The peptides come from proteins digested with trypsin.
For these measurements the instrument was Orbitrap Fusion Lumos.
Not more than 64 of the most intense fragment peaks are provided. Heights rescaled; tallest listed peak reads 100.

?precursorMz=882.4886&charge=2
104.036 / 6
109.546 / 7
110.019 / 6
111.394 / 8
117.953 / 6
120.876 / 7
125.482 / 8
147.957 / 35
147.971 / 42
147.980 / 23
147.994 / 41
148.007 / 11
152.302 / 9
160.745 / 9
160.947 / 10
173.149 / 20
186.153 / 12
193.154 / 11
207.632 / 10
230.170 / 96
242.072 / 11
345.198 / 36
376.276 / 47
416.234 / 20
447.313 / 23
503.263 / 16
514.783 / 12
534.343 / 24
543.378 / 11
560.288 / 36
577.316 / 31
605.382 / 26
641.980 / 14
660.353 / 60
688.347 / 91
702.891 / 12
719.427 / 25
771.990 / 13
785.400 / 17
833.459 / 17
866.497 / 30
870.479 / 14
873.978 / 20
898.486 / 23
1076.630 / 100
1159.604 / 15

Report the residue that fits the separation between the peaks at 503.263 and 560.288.
Gap of 57.025 observed, consistent with residue mass 57.021 for glycine (G).

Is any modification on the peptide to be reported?
Yes. The peptide carries the following: a TMT 6/10/11-plex tag on the N-terminus and a TMT 6/10/11-plex tag on K13.

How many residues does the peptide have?
Its length is 13 residues.

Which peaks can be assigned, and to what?
y1 +K[TMT6plex] (376.276), y2 +A (447.313), y3 +S (534.343), y4 +A (605.382), y5 +N (719.427), y6 +F (866.497), y8 +PI (1076.630), b1 +[TMT6plex]-D (345.198), b2 +A (416.234), b3 +S (503.263), b4 +G (560.288), b5 +Q (688.347), b6 +P (785.400), b7 +I (898.486), b9 +FN (1159.604), a5 (660.353), parent-NH3^2 (873.978), intact tag (230.170)

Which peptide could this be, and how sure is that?
[TMT6plex]-DASGQPIFNASAK[TMT6plex] (confidence 99%)

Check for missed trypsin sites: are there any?
It has none.

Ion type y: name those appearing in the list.
y1, y2, y3, y4, y5, y6 and y8.

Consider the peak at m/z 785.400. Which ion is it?
The signal at m/z 785.400 is annotated b6: the first 6 residues (DASGQP), charge 1+.